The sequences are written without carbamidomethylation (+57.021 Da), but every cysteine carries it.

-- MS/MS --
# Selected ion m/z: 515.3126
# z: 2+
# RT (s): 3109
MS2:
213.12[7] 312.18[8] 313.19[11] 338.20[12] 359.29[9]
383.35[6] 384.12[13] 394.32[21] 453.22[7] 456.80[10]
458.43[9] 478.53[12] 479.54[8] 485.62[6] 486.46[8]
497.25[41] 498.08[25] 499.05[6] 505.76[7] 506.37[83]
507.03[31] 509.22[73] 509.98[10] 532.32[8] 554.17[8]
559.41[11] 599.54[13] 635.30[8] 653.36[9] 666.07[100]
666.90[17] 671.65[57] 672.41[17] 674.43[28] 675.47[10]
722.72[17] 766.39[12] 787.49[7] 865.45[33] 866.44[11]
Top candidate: ELIDTVLVK (99%)
Theoretical neutral mass: 1028.6118 Da
Share of listed intensity explained: 40%
Bonds covered: 5 of 8
Source protein: Baculoviral IAP repeat-containing protein 2 (Birc2, Q62210)
Residues: 502-510
Taxon: Mus musculus
Explained peaks: 359.29 -> y3 +LVK | 458.43 -> y4 +V | 559.41 -> y5 +T | 674.43 -> y6 +D | 787.49 -> y7 +I | 394.32 -> y7 2+ | 671.65 -> b6 | 338.20 -> b3-H2O | 453.22 -> b4-H2O | 653.36 -> b6-H2O | 766.39 -> b7-H2O | 865.45 -> b8-H2O | 506.37 -> precursor-H2O 2+ | 675.47 -> y6 13C | 866.44 -> b8-H2O 13C

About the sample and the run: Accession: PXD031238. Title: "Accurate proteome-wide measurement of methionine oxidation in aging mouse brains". The sample is from Mus musculus. Sample conditions: strain: C57BL/6; material: brain cortex. For digestion, trypsin was used. Setup: Orbitrap Fusion Lumos, CID. Fragment masses are of low resolution, good to about 0.5 m/z.